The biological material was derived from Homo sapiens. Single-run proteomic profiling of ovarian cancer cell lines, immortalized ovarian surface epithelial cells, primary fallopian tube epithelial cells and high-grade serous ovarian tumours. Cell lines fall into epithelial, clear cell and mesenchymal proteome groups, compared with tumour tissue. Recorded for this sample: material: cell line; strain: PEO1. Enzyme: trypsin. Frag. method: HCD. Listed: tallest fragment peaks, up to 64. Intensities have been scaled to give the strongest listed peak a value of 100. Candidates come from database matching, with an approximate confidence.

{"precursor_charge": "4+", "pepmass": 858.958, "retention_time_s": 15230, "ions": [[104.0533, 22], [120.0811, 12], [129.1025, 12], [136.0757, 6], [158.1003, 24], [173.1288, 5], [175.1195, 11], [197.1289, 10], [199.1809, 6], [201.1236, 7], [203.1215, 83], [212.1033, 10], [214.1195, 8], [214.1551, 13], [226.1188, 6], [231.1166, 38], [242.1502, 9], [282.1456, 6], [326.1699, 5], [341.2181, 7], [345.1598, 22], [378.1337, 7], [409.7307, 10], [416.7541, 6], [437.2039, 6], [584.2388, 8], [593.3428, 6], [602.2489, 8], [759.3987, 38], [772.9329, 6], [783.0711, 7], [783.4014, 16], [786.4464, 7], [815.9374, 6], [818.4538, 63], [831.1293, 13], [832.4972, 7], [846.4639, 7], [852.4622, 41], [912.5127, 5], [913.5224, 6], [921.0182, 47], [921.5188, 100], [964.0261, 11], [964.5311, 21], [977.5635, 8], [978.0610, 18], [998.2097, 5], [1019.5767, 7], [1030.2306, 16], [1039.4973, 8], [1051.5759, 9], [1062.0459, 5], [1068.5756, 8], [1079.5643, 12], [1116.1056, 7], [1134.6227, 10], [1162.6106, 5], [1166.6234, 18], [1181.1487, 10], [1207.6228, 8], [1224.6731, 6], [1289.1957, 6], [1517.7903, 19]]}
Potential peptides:
  MVNPTTVLESPHSLPAKLPGGVQNFPQFSALR (prob. 0.90)
Formula: C155H246N42O44S
Theoretical neutral mass: 3431.8024 Da
Share of listed intensity explained: 47%
Cleavages seen: 13 of 31
Source protein: E3 ubiquitin-protein ligase HUWE1 (HUWE1, Q7Z6Z7)
Measured neutral mass: 3431.803 Da
Order taken from the database: M1-V2, P4-L8, P11-L14, P15-K17, P19-V22, N24-F25, P26-Q27, F28-L31
Assignments: M immonium 104.0533; F immonium 120.0811; int TV-CO 173.1288; y1 175.1195; int TV 201.1236; a2 203.1215; int NP 212.1033; int VN 214.1195; int PQ 226.1188; b2 231.1166; b3 345.1598; y7²⁺ 409.7307; y5 593.3428; y14²⁺ 759.3987; y15²⁺ 815.9374; y7 818.4538; y18²⁺ 964.0261; y18²⁺ 13C 964.5311; y29³⁺ 1030.2306; y9 1079.5643; y22²⁺ 1181.1487; y10 1207.6228; y23²⁺ 1224.6731; y24²⁺ 1289.1957; y14 1517.7903